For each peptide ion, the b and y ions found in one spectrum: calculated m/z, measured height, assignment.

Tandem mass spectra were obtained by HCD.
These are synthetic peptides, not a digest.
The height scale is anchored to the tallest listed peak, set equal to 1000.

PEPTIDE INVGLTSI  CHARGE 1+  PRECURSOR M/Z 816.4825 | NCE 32
132.102   30 "y1"
219.134   130 "y2"
228.134   1000 "b2"
320.182   140 "y3"
327.203   160 "b3"
384.224   890 "b4"
497.308   120 "b5"
589.356   100 "y6"
598.356   100 "b6"
685.388   140 "b7"

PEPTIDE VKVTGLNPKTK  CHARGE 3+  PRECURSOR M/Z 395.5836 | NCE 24
147.113   40 "y1"
228.171   240 "b2"
237.158   150 "y4^2+"
248.160   90 "y2"
294.179   60 "y5^2+"
327.239   80 "b3"
350.721   30 "y6^2+"
356.721   40 "b7^2+"
376.255   40 "y3"
379.232   120 "y7^2+"
428.287   20 "b4"
429.756   620 "y8^2+"
473.308   520 "y4"
479.290   1000 "y9^2+"
485.308   90 "b5"
519.819   10 "b10^2+"
543.338   410 "y10^2+"
587.351   190 "y5"
598.392   130 "b6"
700.435   40 "y6"
712.435   20 "b7"
757.457   380 "y7"
858.504   240 "y8"
957.573   20 "y9"

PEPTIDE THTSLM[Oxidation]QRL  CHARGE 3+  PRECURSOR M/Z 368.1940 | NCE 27
132.102   60 "y1"
239.114   590 "b2"
282.152   50 "y4^2+"
288.203   180 "y2"
338.694   20 "y5^2+"
340.162   170 "b3"
416.262   1000 "y3"
427.194   550 "b4"
486.240   30 "b8^2+"
540.278   330 "b5"
563.297   610 "y4"

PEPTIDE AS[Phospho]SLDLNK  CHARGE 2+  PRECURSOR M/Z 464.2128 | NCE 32
147.113   360 "y1"
239.043   70 "b2"
261.156   640 "y2"
301.679   80 "y5^2+"
374.240   470 "y3"
489.267   1000 "y4"
602.351   470 "y5"
689.383   230 "y6"
856.381   30 "y7"

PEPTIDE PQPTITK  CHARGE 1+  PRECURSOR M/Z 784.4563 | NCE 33
147.113   20 "y1"
226.119   440 "b2"
248.160   110 "y2"
361.245   100 "y3"
424.219   110 "b4"
462.292   60 "y4"
537.303   70 "b5"
559.345   1000 "y5"
638.351   30 "b6"
687.404   20 "y6"

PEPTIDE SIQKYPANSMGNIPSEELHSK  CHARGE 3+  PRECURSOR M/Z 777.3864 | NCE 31
147.113   20 "y1"
201.123   110 "b2"
234.145   50 "y2"
329.182   90 "b3"
371.204   160 "y3"
451.740   20 "b8^2+"
457.277   40 "b4"
463.733   230 "y8^2+"
484.288   80 "y4"
495.256   70 "b9^2+"
520.275   10 "y9^2+"
589.287   20 "b11^2+"
613.330   40 "y5"
620.340   180 "b5"
646.309   20 "b12^2+"
702.851   40 "b13^2+"
717.393   10 "b6"
742.373   50 "y6"
788.430   30 "b7"
829.405   120 "y7"
855.909   20 "y16^2+"
902.473   30 "b8"
926.458   1000 "y8"
989.505   70 "b9"
1039.542   30 "y9"
1065.518   10 "y19^2+"
1153.585   10 "y10"
1177.567   20 "b11"
1210.606   80 "y11"
1291.610   90 "b12"
1341.647   10 "y12"
1404.694   20 "b13"

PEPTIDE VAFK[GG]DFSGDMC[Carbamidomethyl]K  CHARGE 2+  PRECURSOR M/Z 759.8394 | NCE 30
147.113   90 "y1"
171.113   200 "b2"
307.143   290 "y2"
318.181   40 "b3"
438.184   200 "y3"
553.211   60 "y4"
560.319   90 "b4"
601.252   310 "y9^2+"
610.232   250 "y5"
674.787   650 "y10^2+"
697.264   350 "y6"
710.305   160 "y11^2+"
822.414   30 "b6"
844.333   410 "y7"
909.446   30 "b7"
959.360   1000 "y8"
966.468   10 "b8"
1081.495   30 "b9"
1201.498   290 "y9"
1212.535   20 "b10"
1348.566   140 "y10"
1419.603   20 "y11"